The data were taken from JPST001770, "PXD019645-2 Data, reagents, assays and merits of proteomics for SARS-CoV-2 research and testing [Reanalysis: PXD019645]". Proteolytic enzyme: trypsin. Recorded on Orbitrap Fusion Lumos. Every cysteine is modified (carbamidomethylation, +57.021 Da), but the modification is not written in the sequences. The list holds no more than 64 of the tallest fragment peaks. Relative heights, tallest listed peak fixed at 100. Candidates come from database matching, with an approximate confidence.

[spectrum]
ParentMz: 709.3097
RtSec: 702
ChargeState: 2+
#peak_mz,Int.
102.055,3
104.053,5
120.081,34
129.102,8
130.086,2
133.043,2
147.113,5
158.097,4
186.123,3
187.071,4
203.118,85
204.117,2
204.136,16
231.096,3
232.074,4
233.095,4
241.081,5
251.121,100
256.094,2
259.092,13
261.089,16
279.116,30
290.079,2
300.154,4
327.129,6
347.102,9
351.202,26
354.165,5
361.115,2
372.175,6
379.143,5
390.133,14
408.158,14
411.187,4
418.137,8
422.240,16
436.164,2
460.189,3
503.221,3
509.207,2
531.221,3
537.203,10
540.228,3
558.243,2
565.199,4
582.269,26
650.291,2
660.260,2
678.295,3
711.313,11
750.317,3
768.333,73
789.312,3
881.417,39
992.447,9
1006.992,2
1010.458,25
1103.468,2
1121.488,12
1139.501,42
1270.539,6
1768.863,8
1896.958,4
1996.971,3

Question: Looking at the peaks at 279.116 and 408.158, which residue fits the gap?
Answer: The two peaks differ by 129.042; this matches glutamate (E), residue mass 129.043.

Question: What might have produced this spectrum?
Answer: {"FMEELGECAFGK": "99%"}

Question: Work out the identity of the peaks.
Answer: 102.055 -> immonium E | 104.053 -> immonium M | 120.081 -> immonium F | 129.102 -> y1-H2O | 130.086 -> y1-NH3 | 133.043 -> immonium C(cam) | 147.113 -> y1 | 186.123 -> y2-H2O | 187.071 -> int. GE | 204.136 -> y2 | 231.096 -> int. EE-CO | 232.074 -> int. CA | 233.095 -> int. ME-CO | 241.081 -> int. EE-H2O | 251.121 -> a2 | 259.092 -> int. EE | 261.089 -> int. ME | 279.116 -> b2 | 290.079 -> int. EC | 300.154 -> int. ELG | 347.102 -> int. GEC | 351.202 -> y3 | 354.165 -> int. EEL-H2O | 361.115 -> int. ECA | 372.175 -> int. EEL | 379.143 -> int. CAF | 390.133 -> int. MEE | 408.158 -> b3 | 418.137 -> int. GECA | 422.240 -> y4 | 436.164 -> int. CAFG | 509.207 -> a4 | 537.203 -> b4 | 582.269 -> y5 | 711.313 -> y6 | 750.317 -> y7-H2O | 768.333 -> y7 | 881.417 -> y8 | 992.447 -> y9-H2O | 1010.458 -> y9 | 1121.488 -> y10-H2O | 1139.501 -> y10 | 1270.539 -> y11

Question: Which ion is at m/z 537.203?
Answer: The peak at m/z 537.203 is assigned to b4, which represents the first 4 residues (FMEE), charge 1+.

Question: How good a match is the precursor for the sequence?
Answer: By calculation the m/z is 709.3100, which means an error of -0.4 ppm.